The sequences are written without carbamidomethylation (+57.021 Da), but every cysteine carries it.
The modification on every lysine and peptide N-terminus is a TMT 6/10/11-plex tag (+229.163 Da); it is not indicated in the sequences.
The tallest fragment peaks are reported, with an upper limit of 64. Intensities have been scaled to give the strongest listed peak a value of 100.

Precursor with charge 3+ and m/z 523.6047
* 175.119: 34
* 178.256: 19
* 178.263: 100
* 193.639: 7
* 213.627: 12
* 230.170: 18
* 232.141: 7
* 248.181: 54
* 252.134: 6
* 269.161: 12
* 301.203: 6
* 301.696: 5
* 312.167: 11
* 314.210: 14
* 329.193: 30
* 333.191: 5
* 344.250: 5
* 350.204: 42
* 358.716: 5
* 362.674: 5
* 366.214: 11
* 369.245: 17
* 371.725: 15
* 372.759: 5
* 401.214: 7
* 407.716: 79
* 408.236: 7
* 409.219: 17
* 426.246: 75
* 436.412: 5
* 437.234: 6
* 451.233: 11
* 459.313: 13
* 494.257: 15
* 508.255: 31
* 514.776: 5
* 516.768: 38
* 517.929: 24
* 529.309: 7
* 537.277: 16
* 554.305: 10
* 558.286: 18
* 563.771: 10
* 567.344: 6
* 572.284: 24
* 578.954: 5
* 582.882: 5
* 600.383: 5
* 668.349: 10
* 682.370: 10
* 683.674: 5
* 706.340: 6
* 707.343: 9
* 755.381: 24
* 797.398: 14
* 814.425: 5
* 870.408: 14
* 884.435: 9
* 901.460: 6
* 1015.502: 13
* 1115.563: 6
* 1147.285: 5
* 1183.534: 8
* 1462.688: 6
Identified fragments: y1 +R = 175.119 | y2 +G = 232.141 | y3 +P = 329.193 | y4 +P = 426.246 | y4(2+) = 213.627 | y5 +Q = 554.305 | y6 +N = 668.349 | y7 +S = 755.381 | y8 +D = 870.408 | y11 +PTD = 1183.534 | b1(2+) +R = 193.639 | b4(2+) +PTD = 350.204 | b5 +D = 814.425 | b5(2+) = 407.716 | b6 +S = 901.460 | b6(2+) = 451.233 | b7 +N = 1015.502 | b7(2+) = 508.255 | b8(2+) +Q = 572.284 | y3-NH3 = 312.167 | y4-H2O = 408.236 | y4-NH3 = 409.219 | y5-NH3 = 537.277 | b3-NH3 = 567.344 | b4-NH3 = 682.370 | b5-NH3 = 797.398 | b6-NH3 = 884.435 | b8-NH3(2+) = 563.771 | precursor-NH3(3+) = 517.929 | internal PPG = 252.134 | cleaved tag = 230.170
Top candidate: RPTDDSNQPPGR
Estimated confidence: 99%
Alternative assignments: none close
Modifications: only the fixed ones
Molecular formula: C61[13C]4H106N21[15N]O23
Calculated mass: 1567.7906 Da
Precursor error: +1.1 ppm
Precursor neutral mass: 1567.792 Da
Order not shown by the fragments: P2-D4

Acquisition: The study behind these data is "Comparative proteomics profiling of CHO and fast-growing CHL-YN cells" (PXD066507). The origin of the sample is Cricetulus griseus. Conditions of this sample: tmt channels: CHO-K1-IgG cells, CHL-YN-IgG cells, lung tissue (triplicates); fraction: 12. Enzyme: trypsin. Recorded with HCD fragmentation (instrument: Orbitrap Fusion Lumos).